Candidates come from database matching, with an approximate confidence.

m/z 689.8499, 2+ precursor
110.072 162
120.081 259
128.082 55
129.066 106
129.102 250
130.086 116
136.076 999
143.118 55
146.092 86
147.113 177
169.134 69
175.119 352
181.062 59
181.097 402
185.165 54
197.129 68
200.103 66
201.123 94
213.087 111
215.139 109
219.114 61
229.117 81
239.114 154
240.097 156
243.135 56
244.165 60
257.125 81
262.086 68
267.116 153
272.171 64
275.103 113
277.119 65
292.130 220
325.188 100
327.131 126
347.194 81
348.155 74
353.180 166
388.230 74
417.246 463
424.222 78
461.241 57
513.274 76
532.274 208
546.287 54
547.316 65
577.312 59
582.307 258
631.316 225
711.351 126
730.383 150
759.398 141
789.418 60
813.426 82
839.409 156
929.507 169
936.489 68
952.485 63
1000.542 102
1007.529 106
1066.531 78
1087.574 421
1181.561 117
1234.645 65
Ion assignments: 175.119 is y1+, 417.246 is y3+, 532.274 is y4+, 759.398 is y6+, 929.507 is y8+, 1000.542 is y9+, 1087.574 is y10+, 292.130 is b2+, 275.103 is b2-NH3+, 136.076 is imm. Y
Proposed peptides:
#1 YQSAGININ(deam)LER | 99%
Mods: deamidation on N9
Elemental formula: C59H95N17O21
Precursor error: -2.6 ppm
Matched intensity: 35%
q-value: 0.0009
Measured neutral mass: 1377.685 Da
Residues whose order the peaks leave open: Y1-Q2, G5-I6, N7-I8, L10-E11

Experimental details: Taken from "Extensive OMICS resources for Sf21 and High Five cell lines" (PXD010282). Organisms in this study: Spodoptera frugiperda and Trichoplusia ni. Sample conditions: strain: Sf21; material: cells; extract: tryptic peptides, high pH reversed-phase prefractionated; method: MaxQuant Andromeda peak list, HCD FTMS. The peptides result from digestion with trypsin. Peaks come from MaxQuant's processed lists, in which most multiply charged fragments are given as 1+.